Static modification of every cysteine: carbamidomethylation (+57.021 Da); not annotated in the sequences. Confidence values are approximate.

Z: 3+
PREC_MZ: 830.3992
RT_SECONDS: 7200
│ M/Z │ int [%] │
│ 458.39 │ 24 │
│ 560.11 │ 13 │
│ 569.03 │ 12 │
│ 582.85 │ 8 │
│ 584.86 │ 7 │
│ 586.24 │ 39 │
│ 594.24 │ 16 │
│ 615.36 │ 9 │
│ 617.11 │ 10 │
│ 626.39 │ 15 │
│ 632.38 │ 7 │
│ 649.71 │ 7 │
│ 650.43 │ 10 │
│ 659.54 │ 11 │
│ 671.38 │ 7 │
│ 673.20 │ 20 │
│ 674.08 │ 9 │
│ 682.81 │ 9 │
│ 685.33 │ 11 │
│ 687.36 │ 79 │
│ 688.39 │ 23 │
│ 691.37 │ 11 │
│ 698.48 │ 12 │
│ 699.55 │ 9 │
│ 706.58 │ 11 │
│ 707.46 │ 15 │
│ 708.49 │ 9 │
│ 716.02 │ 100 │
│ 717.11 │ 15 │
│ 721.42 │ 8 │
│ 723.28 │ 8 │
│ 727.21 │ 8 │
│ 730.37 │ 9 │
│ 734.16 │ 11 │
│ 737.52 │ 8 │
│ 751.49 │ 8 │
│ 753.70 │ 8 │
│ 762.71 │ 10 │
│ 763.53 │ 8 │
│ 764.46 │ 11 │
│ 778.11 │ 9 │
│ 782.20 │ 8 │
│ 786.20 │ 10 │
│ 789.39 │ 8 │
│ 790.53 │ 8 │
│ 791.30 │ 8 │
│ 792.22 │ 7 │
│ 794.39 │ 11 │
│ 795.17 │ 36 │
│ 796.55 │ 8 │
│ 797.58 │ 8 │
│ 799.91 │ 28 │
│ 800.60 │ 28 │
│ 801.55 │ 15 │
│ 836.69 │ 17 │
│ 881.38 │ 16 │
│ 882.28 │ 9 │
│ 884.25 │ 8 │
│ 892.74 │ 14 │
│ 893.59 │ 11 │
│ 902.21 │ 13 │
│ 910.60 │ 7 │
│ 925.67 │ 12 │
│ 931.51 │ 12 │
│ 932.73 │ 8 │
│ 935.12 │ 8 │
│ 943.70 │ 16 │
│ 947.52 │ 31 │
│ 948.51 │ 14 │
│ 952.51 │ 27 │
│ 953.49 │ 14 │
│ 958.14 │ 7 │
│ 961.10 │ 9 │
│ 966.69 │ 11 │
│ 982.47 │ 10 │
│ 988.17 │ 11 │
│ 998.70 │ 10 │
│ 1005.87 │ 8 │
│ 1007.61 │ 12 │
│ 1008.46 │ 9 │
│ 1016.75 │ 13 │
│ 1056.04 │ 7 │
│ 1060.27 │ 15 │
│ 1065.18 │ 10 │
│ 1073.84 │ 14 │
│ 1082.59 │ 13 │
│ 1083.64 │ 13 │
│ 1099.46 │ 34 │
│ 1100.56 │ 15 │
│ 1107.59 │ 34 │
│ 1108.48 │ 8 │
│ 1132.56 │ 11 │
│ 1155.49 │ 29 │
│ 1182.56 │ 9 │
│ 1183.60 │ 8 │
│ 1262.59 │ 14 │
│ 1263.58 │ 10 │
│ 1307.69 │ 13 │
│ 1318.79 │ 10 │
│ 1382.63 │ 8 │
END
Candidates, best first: {"SWCHNPVTTVSLCFLTQNYR(+6)": 0.99}
PTMs: a heavy SILAC label on R20
Chemical formula: C103[13C]6H163N31O32S2
Theoretical neutral mass: 2488.1723 Da
Error: +1.4 ppm
Share of listed intensity explained: 32%
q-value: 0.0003
Precursor neutral mass: 2488.176 Da
Residues the ladder does not order: S1-N5, P6-V7, T9-V10, S11-L12, N18-Y19
Assignments:
- y3 +NYR(+6), 458.39
- y4 +Q, 586.24
- y5 +T, 687.36
- y6 +L, 800.60
- y7 +F, 947.52
- y8 +C, 1107.59
- y10 +SL, 1307.69
- b5, 685.33
- b7 +PV, 881.38
- b8 +T, 982.47
- b10 +TV, 1182.56
- b12 +SL, 1382.63
- b15^2 +CFL, 902.21
- b16^2 +T, 952.51
- b17^2 +Q, 1016.75
- b19^2 +NY, 1155.49
- y5 M+1, 688.39
- y6 M+1, 801.55
- b7 M+1, 882.28
- y7 M+1, 948.51
- b10 M+1, 1183.60

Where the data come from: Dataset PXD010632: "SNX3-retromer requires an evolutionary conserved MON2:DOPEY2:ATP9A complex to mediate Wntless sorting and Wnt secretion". Organism(s): Homo sapiens. Peptides were generated by digestion with trypsin. How were the spectra acquired? On LTQ Orbitrap Velos, using CID. Fragment masses are of low resolution, good to about 0.5 m/z.